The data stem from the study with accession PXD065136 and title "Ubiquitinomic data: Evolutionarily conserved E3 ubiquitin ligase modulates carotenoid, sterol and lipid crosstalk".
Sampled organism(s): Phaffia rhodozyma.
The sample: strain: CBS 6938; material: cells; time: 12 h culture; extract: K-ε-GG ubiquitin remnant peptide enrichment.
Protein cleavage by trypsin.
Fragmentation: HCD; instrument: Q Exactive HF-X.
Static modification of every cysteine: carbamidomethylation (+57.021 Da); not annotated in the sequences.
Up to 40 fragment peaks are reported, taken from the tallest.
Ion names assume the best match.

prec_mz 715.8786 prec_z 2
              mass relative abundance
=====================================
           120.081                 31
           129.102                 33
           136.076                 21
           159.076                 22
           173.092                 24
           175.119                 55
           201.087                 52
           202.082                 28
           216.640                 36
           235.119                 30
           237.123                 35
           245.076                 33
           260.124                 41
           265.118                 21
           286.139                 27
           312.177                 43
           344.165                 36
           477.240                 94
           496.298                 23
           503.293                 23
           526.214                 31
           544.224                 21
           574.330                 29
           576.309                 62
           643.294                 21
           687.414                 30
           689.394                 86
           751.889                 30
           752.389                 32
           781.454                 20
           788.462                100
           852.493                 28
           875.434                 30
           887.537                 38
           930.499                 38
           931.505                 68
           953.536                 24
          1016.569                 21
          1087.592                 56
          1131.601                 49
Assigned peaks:
- 175.12: y1+ +R
- 477.24: y5+
- 576.31: y6+ +V
- 689.39: y7+ +L
- 788.46: y8+ +V
- 887.54: y9+ +V
- 1016.57: y10+ +E
- 1131.60: y11+ +D
- 201.09: b2+ +EA
- 544.22: b5+ +VDE
- 643.29: b6+ +V
- 526.21: b5-H2O+
- 173.09: a2+
- 202.08: internal GGS
- 245.08: internal DE
- 286.14: internal AVD
Candidates:
1. EAVDEVVLVGGSTR	99%
Chemical formula: C60H103N17O23
Explained intensity: 49%
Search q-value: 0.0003
Source protein: non-chaperonin molecular chaperone ATPase (A0A0F7SXV6)
Residues: 367-380
Residues the ladder does not order: E1-A2, G10-T13